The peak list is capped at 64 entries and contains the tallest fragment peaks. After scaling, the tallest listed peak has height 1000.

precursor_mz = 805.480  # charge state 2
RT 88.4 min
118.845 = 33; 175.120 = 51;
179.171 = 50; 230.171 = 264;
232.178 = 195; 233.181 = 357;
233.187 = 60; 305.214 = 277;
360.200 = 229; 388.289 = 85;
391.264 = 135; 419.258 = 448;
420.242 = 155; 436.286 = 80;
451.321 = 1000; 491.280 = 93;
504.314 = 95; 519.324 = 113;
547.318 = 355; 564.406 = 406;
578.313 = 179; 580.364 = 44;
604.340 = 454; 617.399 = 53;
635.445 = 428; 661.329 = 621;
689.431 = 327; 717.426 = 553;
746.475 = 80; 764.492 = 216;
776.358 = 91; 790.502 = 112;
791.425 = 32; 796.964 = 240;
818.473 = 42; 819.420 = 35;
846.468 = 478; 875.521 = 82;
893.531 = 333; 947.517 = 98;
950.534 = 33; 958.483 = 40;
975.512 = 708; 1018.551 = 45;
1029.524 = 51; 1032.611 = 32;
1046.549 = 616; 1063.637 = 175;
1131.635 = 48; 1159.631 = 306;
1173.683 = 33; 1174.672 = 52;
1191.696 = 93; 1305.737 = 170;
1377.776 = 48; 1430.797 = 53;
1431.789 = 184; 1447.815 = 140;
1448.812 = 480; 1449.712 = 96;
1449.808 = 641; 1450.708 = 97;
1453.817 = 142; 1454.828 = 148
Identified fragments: 451.321 -> y1 | 564.406 -> y2 | 635.445 -> y3 | 764.492 -> y4 | 893.531 -> y5 | 1063.637 -> y7 | 1191.696 -> y8 | 419.258 -> b1 | 547.318 -> b2 | 604.340 -> b3 | 717.426 -> b4 | 846.468 -> b5 | 975.512 -> b6 | 1046.549 -> b7 | 1159.631 -> b8 | 746.475 -> y4-H2O | 875.521 -> y5-H2O | 1173.683 -> y8-H2O | 1174.672 -> y8-NH3 | 958.483 -> b6-NH3 | 1029.524 -> b7-NH3 | 391.264 -> a1 | 519.324 -> a2 | 689.431 -> a4 | 818.473 -> a5 | 947.517 -> a6 | 1018.551 -> a7 | 1131.635 -> a8 | 796.964 -> parent-NH3++ | 305.214 -> cleaved tag
Top candidate: [+304.2071]-NQGIEEALK[+304.2071] (0.99)
Chemical formula: C58[13C]14H122N14[15N]4O22; Theoretical neutral mass: 1608.9332 Da; Share of listed intensity explained: 61%; Bonds covered: 8 of 8; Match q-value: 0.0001; Protein: Vinculin (Vcl, Q64727); Location: 220-228; Observed mass: 1608.945 Da

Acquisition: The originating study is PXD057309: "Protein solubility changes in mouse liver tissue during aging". Species of origin: Mus musculus. The study examines how protein solubility changes in mouse liver with age, profiling soluble and insoluble (insolubilome) protein fractions. Liver tissue fractions from mice of different ages were TMT 18-plex labelled, pooled and fractionated, so each run holds all conditions. Sample details: run type: fraction series; material: liver; fraction: 31. Protein cleavage by trypsin. MS/MS on Orbitrap Exploris 480, fragmentation by HCD.